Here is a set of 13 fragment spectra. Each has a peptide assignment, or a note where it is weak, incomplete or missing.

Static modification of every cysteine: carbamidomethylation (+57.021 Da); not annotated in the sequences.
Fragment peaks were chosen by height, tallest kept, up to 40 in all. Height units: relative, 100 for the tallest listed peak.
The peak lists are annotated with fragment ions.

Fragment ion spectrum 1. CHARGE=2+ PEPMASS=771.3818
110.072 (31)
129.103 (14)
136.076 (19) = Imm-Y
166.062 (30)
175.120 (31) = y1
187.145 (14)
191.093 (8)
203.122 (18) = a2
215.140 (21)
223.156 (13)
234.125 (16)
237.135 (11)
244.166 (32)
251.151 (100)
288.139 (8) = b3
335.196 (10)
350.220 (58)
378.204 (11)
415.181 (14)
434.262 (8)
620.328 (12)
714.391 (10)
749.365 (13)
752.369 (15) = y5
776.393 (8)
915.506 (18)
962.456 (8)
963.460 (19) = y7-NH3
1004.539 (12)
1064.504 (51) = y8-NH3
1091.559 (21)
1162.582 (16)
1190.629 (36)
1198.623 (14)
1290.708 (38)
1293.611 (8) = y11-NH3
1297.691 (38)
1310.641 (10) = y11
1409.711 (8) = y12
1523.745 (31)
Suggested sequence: MVGATTLDEYRER selected as M+1
Confidence: medium

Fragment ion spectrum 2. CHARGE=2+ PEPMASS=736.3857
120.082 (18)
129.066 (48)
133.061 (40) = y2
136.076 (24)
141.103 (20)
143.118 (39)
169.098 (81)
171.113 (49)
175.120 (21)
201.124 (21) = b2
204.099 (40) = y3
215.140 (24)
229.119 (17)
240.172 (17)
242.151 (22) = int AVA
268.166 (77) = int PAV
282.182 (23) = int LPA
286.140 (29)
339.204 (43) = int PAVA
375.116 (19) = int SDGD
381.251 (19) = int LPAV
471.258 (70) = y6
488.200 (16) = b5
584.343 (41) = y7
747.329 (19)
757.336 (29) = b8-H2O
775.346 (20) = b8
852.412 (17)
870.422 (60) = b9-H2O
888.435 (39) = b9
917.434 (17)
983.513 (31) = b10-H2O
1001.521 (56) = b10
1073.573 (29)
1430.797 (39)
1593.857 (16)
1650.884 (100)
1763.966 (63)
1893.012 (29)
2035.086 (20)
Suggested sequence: LSDGDSVTILPAVAGG
Confidence: fairly high
Monoisotopic mass: 1470.7566 Da | Share of listed intensity explained: 48% | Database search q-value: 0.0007 | Source protein: Sulfur carrier protein CysO (cysO2, A0ABY3Z5F3) | Order not shown by the fragments: L1-S2, D3-D5, S6-T8, P11-V13

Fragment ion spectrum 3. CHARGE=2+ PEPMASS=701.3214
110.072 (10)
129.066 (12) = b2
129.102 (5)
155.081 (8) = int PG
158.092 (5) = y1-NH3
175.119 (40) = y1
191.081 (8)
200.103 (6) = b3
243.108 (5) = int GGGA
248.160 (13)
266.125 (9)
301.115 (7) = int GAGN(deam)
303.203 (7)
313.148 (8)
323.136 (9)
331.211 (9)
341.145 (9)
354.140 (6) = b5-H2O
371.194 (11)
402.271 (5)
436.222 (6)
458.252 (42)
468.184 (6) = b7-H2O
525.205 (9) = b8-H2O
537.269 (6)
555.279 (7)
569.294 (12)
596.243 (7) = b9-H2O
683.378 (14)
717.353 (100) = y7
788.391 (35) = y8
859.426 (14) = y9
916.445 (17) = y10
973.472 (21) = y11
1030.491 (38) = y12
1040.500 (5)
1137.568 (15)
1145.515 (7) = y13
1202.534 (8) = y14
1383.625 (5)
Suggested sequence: AGAGN(deam)GGGAAPGTTADR
Confidence: high
Monoisotopic mass: 1400.6280 Da | Share of listed intensity explained: 62% | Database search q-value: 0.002 | Source protein: Major myo-inositol transporter IolT (iolT1, A0ABY3Z3J1) | Order not shown by the fragments: A1-G2, P11-D16

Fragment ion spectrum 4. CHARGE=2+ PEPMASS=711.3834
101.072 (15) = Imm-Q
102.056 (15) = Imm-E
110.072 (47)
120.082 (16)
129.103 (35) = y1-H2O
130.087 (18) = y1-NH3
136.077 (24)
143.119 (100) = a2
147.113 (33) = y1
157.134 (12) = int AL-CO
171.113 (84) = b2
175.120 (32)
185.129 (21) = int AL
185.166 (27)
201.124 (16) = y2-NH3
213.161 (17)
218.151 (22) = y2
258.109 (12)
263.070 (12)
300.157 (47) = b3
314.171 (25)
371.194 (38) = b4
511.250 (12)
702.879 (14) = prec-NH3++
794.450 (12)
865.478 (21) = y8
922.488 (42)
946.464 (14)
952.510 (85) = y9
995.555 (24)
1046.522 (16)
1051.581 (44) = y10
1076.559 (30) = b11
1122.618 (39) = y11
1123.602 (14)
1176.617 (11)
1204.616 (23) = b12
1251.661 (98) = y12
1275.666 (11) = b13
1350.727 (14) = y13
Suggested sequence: AVEAVSAALLEQAK with a sodium ion in place of a proton (+21.982 Da); the site is not settled
Confidence: fairly high
Source protein: Chaperonin GroEL (groL1, A0ABY3Z162)

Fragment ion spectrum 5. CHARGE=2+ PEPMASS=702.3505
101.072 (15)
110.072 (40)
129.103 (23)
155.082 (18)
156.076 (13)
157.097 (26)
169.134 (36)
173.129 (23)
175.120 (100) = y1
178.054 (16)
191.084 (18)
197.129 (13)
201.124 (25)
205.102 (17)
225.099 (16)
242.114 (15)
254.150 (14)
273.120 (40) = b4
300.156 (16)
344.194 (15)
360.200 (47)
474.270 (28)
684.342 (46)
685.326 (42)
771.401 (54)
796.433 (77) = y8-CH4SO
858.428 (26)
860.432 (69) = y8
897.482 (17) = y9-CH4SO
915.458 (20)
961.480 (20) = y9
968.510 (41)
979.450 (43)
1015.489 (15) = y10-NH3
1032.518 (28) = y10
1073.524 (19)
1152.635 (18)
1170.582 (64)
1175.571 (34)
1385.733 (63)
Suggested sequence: SAGGVATPADAALM(ox)R
Confidence: fairly high
Monoisotopic mass: 1402.6875 Da | Share of listed intensity explained: 29% | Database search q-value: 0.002 | Source protein: Pyridoxal 5'-phosphate synthase subunit PdxS (pdxS, A0ABY3ZAM8) | Order not shown by the fragments: S1-G4, P8-M14

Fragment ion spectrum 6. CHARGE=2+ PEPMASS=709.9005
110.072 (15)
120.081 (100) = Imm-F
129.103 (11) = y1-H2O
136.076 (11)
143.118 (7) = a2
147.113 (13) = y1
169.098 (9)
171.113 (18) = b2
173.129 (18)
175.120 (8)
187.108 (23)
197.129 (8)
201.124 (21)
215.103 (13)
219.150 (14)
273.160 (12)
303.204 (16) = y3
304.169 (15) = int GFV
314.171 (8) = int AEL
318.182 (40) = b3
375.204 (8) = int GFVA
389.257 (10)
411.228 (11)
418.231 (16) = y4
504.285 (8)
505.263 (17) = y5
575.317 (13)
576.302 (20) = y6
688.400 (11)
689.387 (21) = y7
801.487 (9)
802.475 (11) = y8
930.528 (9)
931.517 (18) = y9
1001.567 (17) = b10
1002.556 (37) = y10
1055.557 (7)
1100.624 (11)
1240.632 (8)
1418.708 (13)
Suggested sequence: IGFVAELLASN(deam)GVK
Confidence: high
Monoisotopic mass: 1417.7817 Da | Share of listed intensity explained: 60% | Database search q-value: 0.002 | Source protein: Adenylyl-sulfate kinase (sat/cysC, A0ABY3YXN9) | Order not shown by the fragments: I1-G2, G12-V13

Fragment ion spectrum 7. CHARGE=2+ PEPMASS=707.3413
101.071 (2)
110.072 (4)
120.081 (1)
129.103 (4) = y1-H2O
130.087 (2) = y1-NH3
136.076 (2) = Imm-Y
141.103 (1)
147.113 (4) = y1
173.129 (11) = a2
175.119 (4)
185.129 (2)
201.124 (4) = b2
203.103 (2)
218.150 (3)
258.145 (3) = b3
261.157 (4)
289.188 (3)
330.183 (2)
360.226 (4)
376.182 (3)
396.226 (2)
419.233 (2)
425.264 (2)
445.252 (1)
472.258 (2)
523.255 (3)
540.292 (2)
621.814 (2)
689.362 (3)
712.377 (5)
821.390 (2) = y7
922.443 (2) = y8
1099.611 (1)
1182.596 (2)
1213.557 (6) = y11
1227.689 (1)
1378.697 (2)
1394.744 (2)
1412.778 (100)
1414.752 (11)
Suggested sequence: TVGAYTTSEEVEK
Confidence: fairly high
Monoisotopic mass: 1412.6671 Da | Share of listed intensity explained: 18% | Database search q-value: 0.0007 | Source protein: 1-pyrroline-5-carboxylate dehydrogenase (rocA2, A0ABY3Z2W0) | Order not shown by the fragments: T1-V2, A4-Y5, T7-E12

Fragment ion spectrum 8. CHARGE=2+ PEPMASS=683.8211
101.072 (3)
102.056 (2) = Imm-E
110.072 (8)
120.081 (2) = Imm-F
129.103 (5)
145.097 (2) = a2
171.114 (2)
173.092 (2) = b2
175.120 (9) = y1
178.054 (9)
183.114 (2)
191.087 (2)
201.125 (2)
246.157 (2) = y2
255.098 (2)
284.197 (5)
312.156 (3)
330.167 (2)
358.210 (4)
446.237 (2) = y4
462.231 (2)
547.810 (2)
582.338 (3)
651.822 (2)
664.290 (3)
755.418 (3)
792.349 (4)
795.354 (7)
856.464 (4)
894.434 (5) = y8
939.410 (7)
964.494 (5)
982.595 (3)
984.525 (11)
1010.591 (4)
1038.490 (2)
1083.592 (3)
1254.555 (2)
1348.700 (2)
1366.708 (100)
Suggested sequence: TANGEVSFDAEAR
Confidence: medium

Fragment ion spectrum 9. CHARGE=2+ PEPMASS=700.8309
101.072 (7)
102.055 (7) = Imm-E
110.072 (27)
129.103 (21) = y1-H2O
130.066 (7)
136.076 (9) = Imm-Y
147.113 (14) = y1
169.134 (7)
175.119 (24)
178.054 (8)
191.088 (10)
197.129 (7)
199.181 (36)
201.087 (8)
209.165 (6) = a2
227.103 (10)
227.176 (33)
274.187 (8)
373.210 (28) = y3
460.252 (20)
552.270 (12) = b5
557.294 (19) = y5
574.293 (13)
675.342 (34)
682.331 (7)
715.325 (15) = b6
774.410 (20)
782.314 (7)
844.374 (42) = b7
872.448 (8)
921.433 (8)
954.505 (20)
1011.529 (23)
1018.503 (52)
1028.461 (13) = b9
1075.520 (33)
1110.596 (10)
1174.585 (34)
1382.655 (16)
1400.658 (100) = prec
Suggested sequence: (+26)-PLEGEYEPSPEK
Confidence: low

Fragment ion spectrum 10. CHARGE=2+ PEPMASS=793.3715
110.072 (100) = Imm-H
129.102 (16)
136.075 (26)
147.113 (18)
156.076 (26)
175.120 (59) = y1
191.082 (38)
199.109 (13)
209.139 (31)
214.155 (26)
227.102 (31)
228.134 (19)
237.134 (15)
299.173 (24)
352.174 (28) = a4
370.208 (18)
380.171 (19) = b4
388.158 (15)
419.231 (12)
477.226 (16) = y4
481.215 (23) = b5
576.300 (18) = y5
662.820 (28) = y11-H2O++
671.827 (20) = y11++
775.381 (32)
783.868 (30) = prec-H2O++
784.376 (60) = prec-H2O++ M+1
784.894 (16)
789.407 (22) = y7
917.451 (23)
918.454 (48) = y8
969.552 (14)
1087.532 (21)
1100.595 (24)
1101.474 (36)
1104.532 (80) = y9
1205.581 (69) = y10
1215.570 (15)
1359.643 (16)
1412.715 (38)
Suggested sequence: GGQHTWENVVAACR selected as M+1
Confidence: high
Monoisotopic mass: 1583.7263 Da | Share of listed intensity explained: 52% | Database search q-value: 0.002 | Source protein: HNH endonuclease (SRIMR7_26850, A0ABY3Z6J4) | Order not shown by the fragments: G1-Q3, N8-V9, A11-C13

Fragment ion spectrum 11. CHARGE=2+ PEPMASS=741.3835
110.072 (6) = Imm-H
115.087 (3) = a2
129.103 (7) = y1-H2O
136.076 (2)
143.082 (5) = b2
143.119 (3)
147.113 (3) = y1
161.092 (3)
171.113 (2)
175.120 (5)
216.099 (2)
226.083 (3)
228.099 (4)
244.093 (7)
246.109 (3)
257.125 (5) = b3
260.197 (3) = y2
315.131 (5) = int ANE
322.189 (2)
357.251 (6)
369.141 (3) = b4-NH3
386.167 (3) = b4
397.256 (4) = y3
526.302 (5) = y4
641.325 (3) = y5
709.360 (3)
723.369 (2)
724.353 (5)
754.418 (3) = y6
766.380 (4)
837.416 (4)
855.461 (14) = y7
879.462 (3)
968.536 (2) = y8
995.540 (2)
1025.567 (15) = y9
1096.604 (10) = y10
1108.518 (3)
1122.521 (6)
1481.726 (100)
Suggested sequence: AANEAGITLDEHLK
Confidence: high
Monoisotopic mass: 1480.7522 Da | Share of listed intensity explained: 36% | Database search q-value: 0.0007 | Source protein: Large ribosomal subunit protein uL10 (rplJ, A0ABY3Z5P5) | Order not shown by the fragments: none

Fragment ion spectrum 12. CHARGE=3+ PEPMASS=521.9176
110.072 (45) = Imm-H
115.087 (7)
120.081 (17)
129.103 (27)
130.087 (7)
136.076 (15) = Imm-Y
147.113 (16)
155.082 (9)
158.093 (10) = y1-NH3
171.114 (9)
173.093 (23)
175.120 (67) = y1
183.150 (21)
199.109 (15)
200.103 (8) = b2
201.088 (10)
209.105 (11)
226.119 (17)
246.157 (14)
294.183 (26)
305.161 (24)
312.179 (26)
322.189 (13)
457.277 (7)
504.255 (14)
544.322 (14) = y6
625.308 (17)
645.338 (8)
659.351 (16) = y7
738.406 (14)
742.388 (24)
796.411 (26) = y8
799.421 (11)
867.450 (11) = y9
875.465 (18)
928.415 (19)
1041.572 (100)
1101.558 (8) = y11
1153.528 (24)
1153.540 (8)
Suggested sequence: AQTCYAAHDAAGAVR selected as M+2
Confidence: fairly high
Monoisotopic mass: 1560.7103 Da | Share of listed intensity explained: 28% | Source protein: OtcR (otcR, A0A0C5CMX1) | Order not shown by the fragments: A1-Q2, T3-C4, Y5-A6, A10-V14

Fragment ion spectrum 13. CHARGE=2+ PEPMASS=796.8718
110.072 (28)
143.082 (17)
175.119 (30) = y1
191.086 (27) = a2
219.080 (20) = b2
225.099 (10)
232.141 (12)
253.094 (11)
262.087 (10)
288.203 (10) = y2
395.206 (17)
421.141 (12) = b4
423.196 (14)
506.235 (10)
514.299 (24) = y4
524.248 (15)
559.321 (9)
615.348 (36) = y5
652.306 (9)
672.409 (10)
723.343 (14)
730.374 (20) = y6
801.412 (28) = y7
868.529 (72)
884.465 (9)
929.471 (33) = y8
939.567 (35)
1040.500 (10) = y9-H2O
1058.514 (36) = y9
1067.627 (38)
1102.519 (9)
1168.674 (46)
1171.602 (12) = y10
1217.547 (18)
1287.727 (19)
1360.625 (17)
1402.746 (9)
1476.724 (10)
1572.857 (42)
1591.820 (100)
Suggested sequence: SMSDLEQADTPELR selected as M+1
Confidence: high
Monoisotopic mass: 1590.7196 Da | Share of listed intensity explained: 33% | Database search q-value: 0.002 | Source protein: Phthiocerol/phthiodiolone dimycocerosyl transferase (hpxO10, A0ABY3ZDU0) | Order not shown by the fragments: S1-M2, S3-D4, P11-E12

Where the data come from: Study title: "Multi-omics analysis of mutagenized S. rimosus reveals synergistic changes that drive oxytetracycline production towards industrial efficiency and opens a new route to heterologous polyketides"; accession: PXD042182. The sample was sourced from Streptomyces rimosus subsp. rimosus. Protease used: trypsin. Which instrument? Q Exactive HF. Fragment m/z values are singly charged equivalents where a charge could be assigned, and as recorded otherwise.